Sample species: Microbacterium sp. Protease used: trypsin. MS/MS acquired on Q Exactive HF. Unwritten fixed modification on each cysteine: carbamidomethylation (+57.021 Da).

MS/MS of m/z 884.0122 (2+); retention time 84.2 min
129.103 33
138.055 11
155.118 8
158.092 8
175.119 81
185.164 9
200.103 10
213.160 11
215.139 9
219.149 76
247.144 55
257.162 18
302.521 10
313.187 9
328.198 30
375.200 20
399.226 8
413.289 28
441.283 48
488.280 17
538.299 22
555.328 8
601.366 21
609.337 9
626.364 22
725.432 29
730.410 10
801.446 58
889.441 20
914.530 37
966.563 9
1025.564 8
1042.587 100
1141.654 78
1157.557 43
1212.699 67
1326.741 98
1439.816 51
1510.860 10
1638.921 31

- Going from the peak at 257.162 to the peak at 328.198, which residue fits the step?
  The spacing comes out at 71.036. That corresponds to alanine (A), residue mass 71.037.

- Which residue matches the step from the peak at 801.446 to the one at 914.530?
  The two peaks differ by 113.084; this matches leucine or isoleucine (L/I), residue mass 113.084.

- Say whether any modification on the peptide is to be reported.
  Negative.

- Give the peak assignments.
  1042.587: y(9)+
1326.741: y(12)+
175.119: y(1)+
1141.654: y(10)+
1212.699: y(11)+
801.446: y(7)+
1439.816: y(13)+
441.283: b(5)+
914.530: y(8)+
1638.921: y(16)+
328.198: b(4)+
725.432: b(8)+
413.289: a(5)+
538.299: b(6)-NH3+
626.364: b(7)+
601.366: y(5)+
375.200: y(3)+
257.162: b(3)+
488.280: y(4)+
200.103: int. GAA
730.410: y(6)+
1510.860: y(14)+
609.337: b(7)-NH3+
313.187: int. QIA
966.563: b(10)+
158.092: y(1)-NH3+
555.328: b(6)+
1025.564: y(9)-NH3+

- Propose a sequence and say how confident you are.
  KGAALNAVQIAEILAER
Match confidence: 99%

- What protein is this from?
  Aspartate-semialdehyde dehydrogenase (NMQ05_13960, A0ACD4B3T0, Microbacterium maritypicum), residues 335 to 351; number of other genes with the same peptide: 1.

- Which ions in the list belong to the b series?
  b3, b4, b5, b6, b7, b8 and b10.